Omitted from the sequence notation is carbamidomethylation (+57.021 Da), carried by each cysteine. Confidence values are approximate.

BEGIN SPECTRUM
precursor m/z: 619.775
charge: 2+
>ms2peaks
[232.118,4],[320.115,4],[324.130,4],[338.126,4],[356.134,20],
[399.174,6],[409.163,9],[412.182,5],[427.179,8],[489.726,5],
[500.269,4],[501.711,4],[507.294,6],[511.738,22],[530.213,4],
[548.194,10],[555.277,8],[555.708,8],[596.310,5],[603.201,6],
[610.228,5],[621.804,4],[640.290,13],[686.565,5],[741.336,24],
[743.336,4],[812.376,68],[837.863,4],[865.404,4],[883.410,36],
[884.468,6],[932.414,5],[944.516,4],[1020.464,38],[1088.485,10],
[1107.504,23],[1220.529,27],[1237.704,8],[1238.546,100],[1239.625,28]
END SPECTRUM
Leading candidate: MSHAATSAFCR 0.99
Calculated monoisotopic mass: 1237.5332 Da; Backbone bonds with an ion: 6 of 10; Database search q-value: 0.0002; Protein match: Disco-interacting protein 2 homolog C (DIP2C, Q9Y2E4); Protein positions: 1152-1162; Organism: Homo sapiens; Order not shown by the fragments: S7-R11
What each peak is:
| m/z | ion |
|---|---|
| 338.13 | b3-H2O |
| 356.13 | b3 |
| 409.16 | b4-H2O |
| 427.18 | b4 |
| 640.29 | y5 |
| 741.34 | y6 |
| 812.38 | y7 |
| 865.40 | y8-H2O |
| 883.41 | y8 |
| 1020.46 | y9 |
| 1107.50 | y10 |
| 1238.55 | prec |

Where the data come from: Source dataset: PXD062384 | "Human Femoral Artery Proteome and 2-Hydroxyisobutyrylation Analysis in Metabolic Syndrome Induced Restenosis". Sample organism: Homo sapiens. Proteolysis was carried out with trypsin. Note that the instrument was timsTOF Pro. Fragments with a clear isotope pattern were recalculated as singly charged ions.